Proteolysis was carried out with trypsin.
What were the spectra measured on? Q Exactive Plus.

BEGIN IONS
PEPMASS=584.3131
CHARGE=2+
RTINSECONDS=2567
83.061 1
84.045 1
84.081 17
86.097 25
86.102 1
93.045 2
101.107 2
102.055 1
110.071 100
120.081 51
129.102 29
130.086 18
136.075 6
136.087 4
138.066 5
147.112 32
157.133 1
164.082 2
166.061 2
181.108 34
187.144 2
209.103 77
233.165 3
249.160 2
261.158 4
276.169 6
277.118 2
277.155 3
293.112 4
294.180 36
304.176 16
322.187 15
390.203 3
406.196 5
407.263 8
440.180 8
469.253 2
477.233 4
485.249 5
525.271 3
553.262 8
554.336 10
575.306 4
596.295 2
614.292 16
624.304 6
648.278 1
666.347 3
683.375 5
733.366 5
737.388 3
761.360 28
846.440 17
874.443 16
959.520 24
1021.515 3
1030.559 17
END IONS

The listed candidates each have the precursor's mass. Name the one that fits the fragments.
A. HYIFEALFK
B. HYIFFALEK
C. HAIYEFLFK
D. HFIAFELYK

Answer: C
b and y ions matched in the spectrum: 8 for A, 5 for B, 15 for C and 4 for D.

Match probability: 0.99
Peak annotations: 147.112 -> y1, 294.180 -> y2, 407.263 -> y3, 554.336 -> y4, 683.375 -> y5, 846.440 -> y6, 959.520 -> y7, 1030.559 -> y8, 209.103 -> b2, 322.187 -> b3, 485.249 -> b4, 614.292 -> b5, 761.360 -> b6, 874.443 -> b7, 1021.515 -> b8, 129.102 -> y1-H2O, 130.086 -> y1-NH3, 276.169 -> y2-H2O, 277.155 -> y2-NH3, 666.347 -> y5-NH3, 304.176 -> b3-H2O, 181.108 -> a2, 733.366 -> a6, 575.306 -> precursor-H2O²⁺, 233.165 -> FL-CO internal, 261.158 -> FL internal, 277.118 -> EF internal, 293.112 -> YE internal, 390.203 -> EFL internal, 406.196 -> IYE internal, 440.180 -> YEF internal, 477.233 -> AIYE internal, 553.262 -> IYEF internal, 84.045 -> imm(E-H2O), 84.081 -> imm(K-NH3), 86.097 -> imm(L/I), 101.107 -> imm(K), 102.055 -> imm(E), 110.071 -> imm(H), 120.081 -> imm(F), 136.075 -> imm(Y)